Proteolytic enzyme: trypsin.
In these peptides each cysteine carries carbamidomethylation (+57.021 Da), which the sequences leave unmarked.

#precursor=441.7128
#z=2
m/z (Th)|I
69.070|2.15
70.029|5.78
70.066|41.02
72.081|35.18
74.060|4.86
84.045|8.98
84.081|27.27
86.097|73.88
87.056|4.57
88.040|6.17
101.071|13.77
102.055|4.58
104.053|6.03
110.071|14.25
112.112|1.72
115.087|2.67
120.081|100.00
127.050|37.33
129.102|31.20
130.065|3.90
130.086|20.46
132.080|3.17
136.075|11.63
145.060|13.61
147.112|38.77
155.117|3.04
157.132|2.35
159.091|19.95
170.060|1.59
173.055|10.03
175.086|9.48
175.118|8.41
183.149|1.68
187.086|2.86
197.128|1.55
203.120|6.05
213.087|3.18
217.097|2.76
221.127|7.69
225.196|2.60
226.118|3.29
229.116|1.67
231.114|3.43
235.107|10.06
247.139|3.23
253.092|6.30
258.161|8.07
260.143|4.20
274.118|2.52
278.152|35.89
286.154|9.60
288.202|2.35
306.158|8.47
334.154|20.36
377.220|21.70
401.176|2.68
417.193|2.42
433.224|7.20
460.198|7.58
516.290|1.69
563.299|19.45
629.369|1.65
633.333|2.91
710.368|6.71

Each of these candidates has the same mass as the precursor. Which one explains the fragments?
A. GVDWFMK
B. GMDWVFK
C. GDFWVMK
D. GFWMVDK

GDFWVMK, option C. Per candidate, the matched b and y ions number 3 for A, 1 for B, 6 for C and 1 for D.

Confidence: 99%
Interpreted peaks: 120.081 -> Imm-F | 147.112 -> y1+ | 278.152 -> y2+ | 72.081 -> Imm-V | 129.102 -> y1-H2O+ | 84.081 -> Imm-K-NH3 | 377.220 -> y3+ | 130.086 -> y1-NH3+ | 334.154 -> int. FW | 159.091 -> Imm-W | 563.299 -> y4+ | 145.060 -> a2+ | 173.055 -> b2+ | 286.154 -> int. WV | 306.158 -> int. FW-CO | 258.161 -> int. WV-CO | 433.224 -> int. FWV | 710.368 -> y5+ | 88.040 -> Imm-D | 203.120 -> int. VM-CO | 104.053 -> Imm-M | 260.143 -> y2-H2O+ | 231.114 -> int. VM | 417.193 -> int. WVM